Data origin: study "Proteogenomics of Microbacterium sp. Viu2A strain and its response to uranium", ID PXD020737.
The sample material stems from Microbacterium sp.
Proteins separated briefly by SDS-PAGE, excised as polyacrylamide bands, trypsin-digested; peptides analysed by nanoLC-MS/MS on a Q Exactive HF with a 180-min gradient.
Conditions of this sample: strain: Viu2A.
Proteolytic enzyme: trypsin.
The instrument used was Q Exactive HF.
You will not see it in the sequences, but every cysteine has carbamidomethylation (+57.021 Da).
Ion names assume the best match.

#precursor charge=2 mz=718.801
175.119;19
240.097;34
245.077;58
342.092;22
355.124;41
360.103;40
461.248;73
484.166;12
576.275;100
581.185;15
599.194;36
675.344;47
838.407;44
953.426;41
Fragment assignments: {"y1": 175.119, "y5": 461.248, "y6": 576.275, "y7": 675.344, "y8": 838.407, "y9": 953.426, "b2": 240.097, "b3": 355.124, "b4": 484.166, "b5": 599.194, "b5-H2O": 581.185, "internal-DE": 245.077, "internal-DED-H2O": 342.092, "internal-DED": 360.103}
Proposed peptide: [Gln->pyro-Glu]-QQDEDYVDGSAAR
Assignment confidence: 99%
Matched intensity: 100% | Cleavages seen: 8 of 12 | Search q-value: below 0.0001 | From protein: Ketol-acid reductoisomerase (ilvC, A0ACD4B1R5) | Position in protein: 330-342 | Neutral mass: 1435.587 Da | Order taken from the database: Q1-Q2, G9-A12